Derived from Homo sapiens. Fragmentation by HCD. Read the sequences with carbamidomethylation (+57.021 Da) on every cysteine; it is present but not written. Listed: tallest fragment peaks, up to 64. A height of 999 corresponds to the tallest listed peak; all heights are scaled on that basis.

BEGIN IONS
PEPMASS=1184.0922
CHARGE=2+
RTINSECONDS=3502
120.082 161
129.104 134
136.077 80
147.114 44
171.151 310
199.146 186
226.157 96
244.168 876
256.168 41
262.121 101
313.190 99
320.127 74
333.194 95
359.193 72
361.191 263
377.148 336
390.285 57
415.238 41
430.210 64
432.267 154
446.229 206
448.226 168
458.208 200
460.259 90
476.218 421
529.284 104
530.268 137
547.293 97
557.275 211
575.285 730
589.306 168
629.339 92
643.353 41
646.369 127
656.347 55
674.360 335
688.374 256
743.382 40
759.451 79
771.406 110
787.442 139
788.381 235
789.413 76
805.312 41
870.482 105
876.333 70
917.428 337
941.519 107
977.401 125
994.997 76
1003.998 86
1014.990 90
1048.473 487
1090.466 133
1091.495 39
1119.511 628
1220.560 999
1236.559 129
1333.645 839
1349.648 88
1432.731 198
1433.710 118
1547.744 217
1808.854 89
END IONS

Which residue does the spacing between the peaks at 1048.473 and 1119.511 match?
Observed difference: 71.038. Matching residue: alanine (A). Residue mass: 71.037.

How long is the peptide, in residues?
Peptide length = 22 residues.

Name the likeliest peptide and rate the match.
FGRVVGGFDVLTAMENVESDPK
Confidence: secure

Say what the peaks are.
{"y(11)": 1220.56, "y(2)": 244.17, "y(12)": 1333.65, "y(10)": 1119.51, "y(9)": 1048.47, "y(8)": 917.43, "int(GGFD)": 377.15, "int(VV-CO)": 171.15, "int(VGGF)": 361.19, "y(7)": 788.38, "y(14)": 1547.74, "y(4)": 446.23, "int(VV)": 199.15, "immonium F": 120.08, "y(1)-H2O": 129.10, "int(GGF)": 262.12, "int(VVGG)": 313.19, "y(2)-H2O": 226.16, "y(17)": 1808.85, "y(19)++": 1004.00, "y(19)-H2O++": 995.00, "int(GFD)": 320.13, "y(3)": 359.19, "y(1)": 147.11, "int(VVG)": 256.17}